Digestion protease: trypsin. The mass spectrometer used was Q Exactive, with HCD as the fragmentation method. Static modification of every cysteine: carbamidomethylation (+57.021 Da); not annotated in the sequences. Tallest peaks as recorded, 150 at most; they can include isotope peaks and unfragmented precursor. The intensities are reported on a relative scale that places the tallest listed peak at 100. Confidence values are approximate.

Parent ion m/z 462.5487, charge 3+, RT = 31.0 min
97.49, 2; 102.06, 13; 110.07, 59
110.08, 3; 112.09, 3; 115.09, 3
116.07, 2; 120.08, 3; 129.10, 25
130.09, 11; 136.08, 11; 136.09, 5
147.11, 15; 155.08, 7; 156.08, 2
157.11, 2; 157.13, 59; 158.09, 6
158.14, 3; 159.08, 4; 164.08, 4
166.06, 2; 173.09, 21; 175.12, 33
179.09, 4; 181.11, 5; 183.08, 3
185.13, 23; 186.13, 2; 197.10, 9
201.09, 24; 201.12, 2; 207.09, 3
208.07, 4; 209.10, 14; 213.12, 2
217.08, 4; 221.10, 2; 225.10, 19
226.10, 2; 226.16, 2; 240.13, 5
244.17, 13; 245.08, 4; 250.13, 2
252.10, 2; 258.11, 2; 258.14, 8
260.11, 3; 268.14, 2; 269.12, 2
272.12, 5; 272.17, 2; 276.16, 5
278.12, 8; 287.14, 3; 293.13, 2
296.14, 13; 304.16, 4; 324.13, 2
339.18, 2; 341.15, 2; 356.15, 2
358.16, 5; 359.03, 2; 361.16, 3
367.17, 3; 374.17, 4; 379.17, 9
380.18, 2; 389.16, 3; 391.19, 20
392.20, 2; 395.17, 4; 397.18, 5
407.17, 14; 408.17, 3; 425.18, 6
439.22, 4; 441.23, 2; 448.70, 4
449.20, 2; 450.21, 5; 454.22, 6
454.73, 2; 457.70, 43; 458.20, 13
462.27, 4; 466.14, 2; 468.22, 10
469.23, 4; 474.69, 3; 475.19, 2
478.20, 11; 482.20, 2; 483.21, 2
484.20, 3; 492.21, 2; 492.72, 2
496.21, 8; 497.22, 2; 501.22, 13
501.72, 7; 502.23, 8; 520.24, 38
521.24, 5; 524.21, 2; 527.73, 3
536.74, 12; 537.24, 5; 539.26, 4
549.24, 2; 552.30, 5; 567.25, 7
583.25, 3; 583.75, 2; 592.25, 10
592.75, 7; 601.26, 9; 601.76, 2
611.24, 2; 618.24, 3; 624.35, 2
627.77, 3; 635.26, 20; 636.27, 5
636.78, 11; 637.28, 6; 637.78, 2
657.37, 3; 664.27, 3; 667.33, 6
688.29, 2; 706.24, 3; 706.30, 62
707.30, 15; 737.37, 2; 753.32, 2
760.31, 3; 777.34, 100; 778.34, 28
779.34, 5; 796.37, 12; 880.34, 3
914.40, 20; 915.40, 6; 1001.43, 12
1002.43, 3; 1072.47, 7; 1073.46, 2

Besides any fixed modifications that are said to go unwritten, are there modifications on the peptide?
Nope.

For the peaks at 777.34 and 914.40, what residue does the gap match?
Between the peaks lies a gap of 137.06, matching histidine (H), for which the residue mass is 137.06.

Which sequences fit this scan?
1) LAEASHAADESER | 99%

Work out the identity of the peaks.
175.12,y1
304.16,y2
391.19,y3
520.24,y4
635.26,y5
706.30,y6
777.34,y7
914.40,y8
457.70,y8^2
1001.43,y9
501.22,y9^2
1072.47,y10
536.74,y10^2
358.16,y10^3
601.26,y11^2
636.78,y12^2
185.13,b2
157.11,y1-H2O
158.09,y1-NH3
287.14,y2-NH3
374.17,y3-NH3
502.23,y4-H2O
618.24,y5-NH3
688.29,y6-H2O
760.31,y7-NH3
448.70,y8-H2O^2
492.21,y9-H2O^2
527.73,y10-H2O^2
592.25,y11-H2O^2
627.77,y12-H2O^2
157.13,a2
159.08,int(AS)
173.09,int(AE-CO)
181.11,int(HA-CO)
183.08,int(AE-H2O)
197.10,int(SH-CO)
201.09,int(AE)
207.09,int(SH-H2O)
209.10,int(HA)
217.08,int(ES)
225.10,int(SH)
245.08,int(DE)
258.11,int(AAD)
272.12,int(AEA)
278.12,int(ASH-H2O)
296.14,int(ASH)
367.17,int(ASHA)
395.17,int(HAAD)
425.18,int(EASH)
102.06,imm(E)
110.07,imm(H)
112.09,imm(R-NH3)
158.14,a2 M+1
186.13,b2 M+1
226.10,int(SH) M+1
392.20,y3 M+1
449.20,y8-H2O^2 M+1
458.20,y8^2 M+1
492.72,y9-H2O^2 M+1
501.72,y9^2 M+1
521.24,y4 M+1
537.24,y10^2 M+1
592.75,y11-H2O^2 M+1
601.76,y11^2 M+1
636.27,y5 M+1
637.28,y12^2 M+1
637.78,y12^2 M+2
707.30,y6 M+1
778.34,y7 M+1
779.34,y7 M+2
915.40,y8 M+1
1002.43,y9 M+1
1073.46,y10 M+1